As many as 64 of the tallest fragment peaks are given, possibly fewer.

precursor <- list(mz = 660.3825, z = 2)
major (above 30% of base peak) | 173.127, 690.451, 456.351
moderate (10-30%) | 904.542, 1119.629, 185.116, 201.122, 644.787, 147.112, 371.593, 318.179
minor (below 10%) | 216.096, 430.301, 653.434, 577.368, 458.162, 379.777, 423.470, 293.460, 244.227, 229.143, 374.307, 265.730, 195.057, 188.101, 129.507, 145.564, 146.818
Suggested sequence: SLNTDVLFGILK
Reliability: confident
Chemical formula: C61H102N14O18
Precursor mass error: +0.6 ppm
Bond coverage: 6 of 11
Measured neutral mass: 1318.750 Da
Stretches of unproven order: S1-L2, N3-T4, D5-V6, G9-L11
Peaks accounted for: a2 at 173.13; y6 at 690.45; y8 at 904.54; y10 at 1119.63; b2 at 201.12; y1 at 147.11; int LFG at 318.18; int NT at 216.10; y4 at 430.30; y5 at 577.37; int NT-CO at 188.10

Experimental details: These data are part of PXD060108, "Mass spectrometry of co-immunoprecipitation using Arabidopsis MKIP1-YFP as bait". Organism of origin: Arabidopsis thaliana. The sample: strain: Col-0; extract: anti-YFP co-immunoprecipitate. Cleavage enzyme: trypsin. The instrument used was Q Exactive. Where isotope peaks gave a fragment's charge, it was converted to its singly charged m/z.